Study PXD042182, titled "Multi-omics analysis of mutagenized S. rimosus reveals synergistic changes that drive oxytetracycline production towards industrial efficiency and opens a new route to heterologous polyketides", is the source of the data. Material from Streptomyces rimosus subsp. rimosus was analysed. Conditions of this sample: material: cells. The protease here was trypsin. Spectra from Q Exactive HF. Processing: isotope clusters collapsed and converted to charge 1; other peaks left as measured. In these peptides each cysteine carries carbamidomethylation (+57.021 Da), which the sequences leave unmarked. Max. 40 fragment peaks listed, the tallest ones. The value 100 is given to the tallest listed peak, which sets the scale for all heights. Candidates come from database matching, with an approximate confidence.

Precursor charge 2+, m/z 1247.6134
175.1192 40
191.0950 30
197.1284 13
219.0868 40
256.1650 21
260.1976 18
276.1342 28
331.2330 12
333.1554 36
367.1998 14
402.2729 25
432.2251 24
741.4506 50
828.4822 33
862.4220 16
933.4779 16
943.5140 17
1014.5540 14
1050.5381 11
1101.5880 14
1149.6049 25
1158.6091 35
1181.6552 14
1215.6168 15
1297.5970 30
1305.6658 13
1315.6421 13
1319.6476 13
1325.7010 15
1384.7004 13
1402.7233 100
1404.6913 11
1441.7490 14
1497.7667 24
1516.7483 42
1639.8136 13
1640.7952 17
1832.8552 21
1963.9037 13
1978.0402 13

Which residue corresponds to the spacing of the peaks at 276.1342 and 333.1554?
The separation is 57.0212, consistent with glycine (G) at residue mass 57.0215.

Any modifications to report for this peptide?
No, nothing to report.

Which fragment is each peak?
1402.7233 -> y14, 741.4506 -> y7, 1516.7483 -> y15, 333.1554 -> b3, 1158.6091 -> y12, 828.4822 -> y8, 276.1342 -> b2, 402.2729 -> y4, 432.2251 -> b4, 1832.8552 -> y18, 256.1650 -> internal GVV, 260.1976 -> y2, 943.5140 -> y9, 1101.5880 -> y11, 1014.5540 -> y10, 1963.9037 -> y19, 1384.7004 -> y14-H2O, 1305.6658 -> y13, 331.2330 -> y3

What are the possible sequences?
FQGVVMSNDNPFGSADSPELAALK
Confidence in the match: 90%
Runners-up: -

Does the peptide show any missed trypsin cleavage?
No missed cleavages.

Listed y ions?
y2, y3, y4, y7, y8, y9, y10, y11, y12, y13, y14, y15, y18 and y19.